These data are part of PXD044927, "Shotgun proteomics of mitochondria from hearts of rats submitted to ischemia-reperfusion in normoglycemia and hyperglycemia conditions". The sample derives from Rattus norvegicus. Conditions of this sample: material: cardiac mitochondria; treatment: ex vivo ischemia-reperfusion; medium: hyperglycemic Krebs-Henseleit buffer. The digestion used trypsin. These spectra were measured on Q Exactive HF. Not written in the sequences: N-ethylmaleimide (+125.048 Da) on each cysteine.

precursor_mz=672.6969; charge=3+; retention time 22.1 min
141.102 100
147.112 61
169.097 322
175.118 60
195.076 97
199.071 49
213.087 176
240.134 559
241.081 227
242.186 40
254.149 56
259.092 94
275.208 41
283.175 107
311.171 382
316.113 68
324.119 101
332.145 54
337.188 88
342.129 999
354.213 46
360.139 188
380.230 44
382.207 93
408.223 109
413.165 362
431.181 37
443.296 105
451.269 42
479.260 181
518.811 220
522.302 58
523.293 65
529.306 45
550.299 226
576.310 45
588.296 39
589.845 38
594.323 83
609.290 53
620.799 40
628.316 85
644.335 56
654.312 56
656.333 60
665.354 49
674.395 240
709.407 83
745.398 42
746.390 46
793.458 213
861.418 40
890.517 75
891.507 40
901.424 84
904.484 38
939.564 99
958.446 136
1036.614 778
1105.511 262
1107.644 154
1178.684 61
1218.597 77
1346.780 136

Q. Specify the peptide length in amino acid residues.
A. Peptide length = 21 residues.

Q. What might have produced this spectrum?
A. (ac)-SETAPAAPAAAPPAEKAPAKK
Est. probability: 99%

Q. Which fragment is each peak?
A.
342.13: b3-H2O
1036.61: y10
240.13: APA internal
311.17: APAA internal
413.17: b4-H2O
169.10: AP internal
241.08: b2-H2O
518.81: y10²⁺
793.46: y17²⁺
360.14: b3
479.26: PAAPAA internal
1107.64: y11
1346.78: y14
408.22: PAAPA internal
443.30: y4
141.10: AP-CO internal
939.56: y9
259.09: b2
337.19: PAAP internal
709.41: y15²⁺
594.32: PPAEKA internal
147.11: y1
1178.68: y12
332.15: a3
275.21: y2
589.85: y12²⁺
431.18: b4

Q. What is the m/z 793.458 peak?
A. Ion: y17²⁺. m/z: 793.458. Corresponds to the last 17 residues (PAAPAAAPPAEKAPAKK), charge 2+.